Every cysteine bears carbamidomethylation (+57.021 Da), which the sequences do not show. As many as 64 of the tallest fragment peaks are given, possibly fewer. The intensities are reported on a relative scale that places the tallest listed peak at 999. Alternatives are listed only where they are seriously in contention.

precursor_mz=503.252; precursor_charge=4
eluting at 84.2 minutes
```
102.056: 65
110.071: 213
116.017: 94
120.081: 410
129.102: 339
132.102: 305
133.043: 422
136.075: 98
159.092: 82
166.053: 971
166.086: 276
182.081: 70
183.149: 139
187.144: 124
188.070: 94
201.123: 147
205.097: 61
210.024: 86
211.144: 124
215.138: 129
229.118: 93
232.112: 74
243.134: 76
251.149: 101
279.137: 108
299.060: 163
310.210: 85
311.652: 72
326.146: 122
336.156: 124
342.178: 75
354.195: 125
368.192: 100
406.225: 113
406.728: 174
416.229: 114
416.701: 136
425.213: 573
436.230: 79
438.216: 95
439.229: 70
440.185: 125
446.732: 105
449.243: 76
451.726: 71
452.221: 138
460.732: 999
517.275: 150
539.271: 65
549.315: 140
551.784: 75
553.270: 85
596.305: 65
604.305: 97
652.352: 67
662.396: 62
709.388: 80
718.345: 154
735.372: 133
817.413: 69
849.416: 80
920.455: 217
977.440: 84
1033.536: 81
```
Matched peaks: 166.086 y(1) +F, 416.229 y(3) +HI, 517.275 y(4) +T, 604.305 y(5) +S, 718.345 y(6) +N, 817.413 y(7) +V, 977.440 y(8) +C, 311.652 b(6)^2, 735.372 b(7) +I, 368.192 b(7)^2, 849.416 b(8) +N, 425.213 b(8)^2, 920.455 b(9) +A, 460.732 b(9)^2, 1033.536 b(10) +I, 416.701 b(8)-NH3^2, 451.726 b(9)-H2O^2, 452.221 b(9)-NH3^2, 183.149 int. PI-CO, 211.144 int. PI, 251.149 int. HI, 326.146 int. STH, 439.229 int. STHI, 440.185 int. NSTH, 110.071 immonium H, 120.081 immonium F, 133.043 immonium C(cam)
Proposed sequence: KGHDSPINAICVNSTHIF, confident, 99%
Elemental formula: C87H136N26O27S
Calculated monoisotopic mass: 2008.9789 Da
Intensity explained: 52%
Observed mass: 2008.979 Da
Peptide ends: one end was not made by the enzyme
Residues the ladder does not order: K1-P6, H16-I17

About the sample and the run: The sample was taken from Homo sapiens. Experimental condition: material: prefrontal cortex, sarkosyl-insoluble filament extract; clinical group: FTLD-TDP type C; extract: sarkosyl-insoluble, chymotrypsin digest; fraction: 1. Protease used: chymotrypsin. Fragment spectra were generated by HCD and measured on Q Exactive Plus.